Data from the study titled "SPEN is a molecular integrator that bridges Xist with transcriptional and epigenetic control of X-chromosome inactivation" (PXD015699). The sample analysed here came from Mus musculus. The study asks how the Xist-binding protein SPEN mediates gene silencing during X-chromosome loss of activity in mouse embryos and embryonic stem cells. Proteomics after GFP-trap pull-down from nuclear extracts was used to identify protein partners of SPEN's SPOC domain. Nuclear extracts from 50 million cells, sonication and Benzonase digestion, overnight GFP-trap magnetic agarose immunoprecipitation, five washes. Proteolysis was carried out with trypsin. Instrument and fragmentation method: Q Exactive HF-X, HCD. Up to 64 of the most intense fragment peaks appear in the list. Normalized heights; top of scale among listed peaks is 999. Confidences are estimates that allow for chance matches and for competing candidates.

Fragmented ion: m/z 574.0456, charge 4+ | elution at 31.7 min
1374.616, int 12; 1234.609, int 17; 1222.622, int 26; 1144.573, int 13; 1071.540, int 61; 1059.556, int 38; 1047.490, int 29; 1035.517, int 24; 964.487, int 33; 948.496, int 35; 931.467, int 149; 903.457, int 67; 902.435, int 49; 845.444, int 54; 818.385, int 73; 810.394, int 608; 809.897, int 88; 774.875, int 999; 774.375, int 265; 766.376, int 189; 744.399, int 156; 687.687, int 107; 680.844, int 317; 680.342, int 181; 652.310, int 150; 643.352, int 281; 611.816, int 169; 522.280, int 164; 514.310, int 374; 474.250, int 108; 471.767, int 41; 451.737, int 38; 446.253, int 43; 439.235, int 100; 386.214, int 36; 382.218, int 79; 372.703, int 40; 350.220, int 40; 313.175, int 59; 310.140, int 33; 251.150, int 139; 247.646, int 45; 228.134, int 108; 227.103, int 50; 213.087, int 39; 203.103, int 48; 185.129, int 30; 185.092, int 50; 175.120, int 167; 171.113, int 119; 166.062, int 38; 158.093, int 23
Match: RMSVTEGGIKYPETTEGGRPK, 0.90
Modified residues: none
Molecular formula: C97H161N29O33S
Error: +0.0 ppm
Intensity explained: 31%
Source protein: DNA-directed RNA polymerase II subunit RPB1 (Polr2a, P08775)
Taxon: Mus musculus
Labelled peaks: 514.310 is y5, 643.352 is y6, 766.376 is b14-H2O^2, 611.816 is b11^2, 744.399 is y7, 931.467 is b9, 228.134 is internal GGI, 474.250 is b4, 818.385 is b8, 1071.540 is y10, 313.175 is y6-H2O^2, 845.444 is y8, 446.253 is a4, 372.703 is y7^2, 1059.556 is b10, 1222.622 is b11, 1234.609 is y11